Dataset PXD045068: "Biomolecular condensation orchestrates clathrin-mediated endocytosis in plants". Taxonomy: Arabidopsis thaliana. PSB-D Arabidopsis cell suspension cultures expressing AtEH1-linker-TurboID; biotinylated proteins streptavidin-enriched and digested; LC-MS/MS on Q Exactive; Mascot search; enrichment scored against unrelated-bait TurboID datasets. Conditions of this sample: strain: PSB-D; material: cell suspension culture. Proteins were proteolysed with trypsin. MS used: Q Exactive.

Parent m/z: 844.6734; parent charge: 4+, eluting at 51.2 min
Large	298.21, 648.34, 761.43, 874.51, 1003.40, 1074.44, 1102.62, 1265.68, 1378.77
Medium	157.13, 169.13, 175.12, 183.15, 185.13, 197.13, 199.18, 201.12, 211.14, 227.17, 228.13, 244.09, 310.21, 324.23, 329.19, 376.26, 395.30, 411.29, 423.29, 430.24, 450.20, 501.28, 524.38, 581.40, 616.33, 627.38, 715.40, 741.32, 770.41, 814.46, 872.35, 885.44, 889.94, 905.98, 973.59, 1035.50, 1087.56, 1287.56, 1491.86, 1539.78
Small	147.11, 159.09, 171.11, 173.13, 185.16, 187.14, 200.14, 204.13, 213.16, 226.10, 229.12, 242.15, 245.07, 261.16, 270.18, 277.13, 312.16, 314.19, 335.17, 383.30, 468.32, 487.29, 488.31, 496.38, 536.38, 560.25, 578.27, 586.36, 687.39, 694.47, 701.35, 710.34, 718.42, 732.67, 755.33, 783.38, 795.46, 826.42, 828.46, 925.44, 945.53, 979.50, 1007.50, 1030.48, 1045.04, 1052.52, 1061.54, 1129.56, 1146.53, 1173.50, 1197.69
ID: ALLLLGLSSGPDHPDVAATFINVAMMYQDMGK [0.99]
Theoretical neutral mass: 3374.6713 Da
Error: -2.0 ppm
Intensity explained: 25%
Bonds covered: 15 of 31
Order not fixed by the main ion series: A1-L2, S8-N22, Y27-Q28
Peaks accounted for:
| m/z | ion |
|---|---|
| 147.11 | y1 |
| 204.13 | y2 |
| 335.17 | y3 |
| 450.20 | y4 |
| 741.32 | y6 |
| 872.35 | y7 |
| 1003.40 | y8 |
| 1074.44 | y9 |
| 1173.50 | y10 |
| 185.13 | b2 |
| 298.21 | b3 |
| 411.29 | b4 |
| 524.38 | b5 |
| 581.40 | b6 |
| 694.47 | b7 |
| 560.25 | y5-H2O |
| 905.98 | b19-H2O++ |
| 157.13 | a2 |
| 383.30 | a4 |
| 496.38 | a5 |
| 242.15 | int VAA |